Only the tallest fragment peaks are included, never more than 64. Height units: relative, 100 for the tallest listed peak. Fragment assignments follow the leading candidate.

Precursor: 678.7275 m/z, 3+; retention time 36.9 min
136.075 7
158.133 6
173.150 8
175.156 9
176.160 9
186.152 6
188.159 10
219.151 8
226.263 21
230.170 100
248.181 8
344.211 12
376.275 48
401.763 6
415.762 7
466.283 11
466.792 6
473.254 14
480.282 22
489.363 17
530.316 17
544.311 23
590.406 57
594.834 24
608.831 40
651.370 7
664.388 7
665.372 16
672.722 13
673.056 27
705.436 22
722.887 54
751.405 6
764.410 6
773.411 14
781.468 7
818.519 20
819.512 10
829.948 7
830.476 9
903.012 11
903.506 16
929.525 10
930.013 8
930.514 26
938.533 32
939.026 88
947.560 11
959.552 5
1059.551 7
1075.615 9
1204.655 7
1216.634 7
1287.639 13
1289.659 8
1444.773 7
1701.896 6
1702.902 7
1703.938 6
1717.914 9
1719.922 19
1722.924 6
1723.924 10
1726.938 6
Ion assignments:
y1+ +K[+229.1629]	376.275
y2+ +L	489.363
y3+ +T	590.406
y4+ +D	705.436
y5+ +L	818.519
y6+ +E	947.560
y7+ +Q	1075.615
y8+ +E	1204.655
y9++ +K[+229.1629]	781.468
b1+ +[+229.1629]-N	344.211
b2+ +E	473.254
b3++ +K[+229.1629]	415.762
b4+ +E	959.552
b4++	480.282
b5++ +Q	544.311
b6++ +E	608.831
b7++ +L	665.372
b8+ +D	1444.773
b8++	722.887
b9++ +T	773.411
b10++ +L	829.948
b9-H2O++	764.410
p-H2O+++	672.722
p-NH3+++	673.056
cleaved tag	230.170
Sequence: [+229.1629]-NEK[+229.1629]EQELDTLK[+229.1629]
Probability: 99%
Alternatives: none in contention
PTMs: a TMT 6/10/11-plex tag on the N-terminus, a TMT 6/10/11-plex tag on K3 and a TMT 6/10/11-plex tag on K11
Formula: C80[13C]12H155N18[15N]3O29
Error: -0.3 ppm
Share of listed intensity explained: 53%
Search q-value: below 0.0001
Source protein: DNA topoisomerase 2-alpha (TOP2A, P11388)
Residues: 1149-1159
Protein's organism: Homo sapiens
Precursor neutral mass: 2033.161 Da

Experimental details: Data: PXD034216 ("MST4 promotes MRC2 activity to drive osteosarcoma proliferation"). Source organism: Homo sapiens. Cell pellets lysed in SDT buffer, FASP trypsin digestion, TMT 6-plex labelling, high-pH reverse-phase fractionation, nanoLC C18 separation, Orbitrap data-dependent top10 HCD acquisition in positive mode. Sample details: strain: SaOS-2; material: osteosarcoma cells; tmt mix: MST4 overexpression and empty vector control, three replicates each. For digestion, trypsin was used. Peptides were fragmented with HCD and the spectra were recorded on Orbitrap Fusion.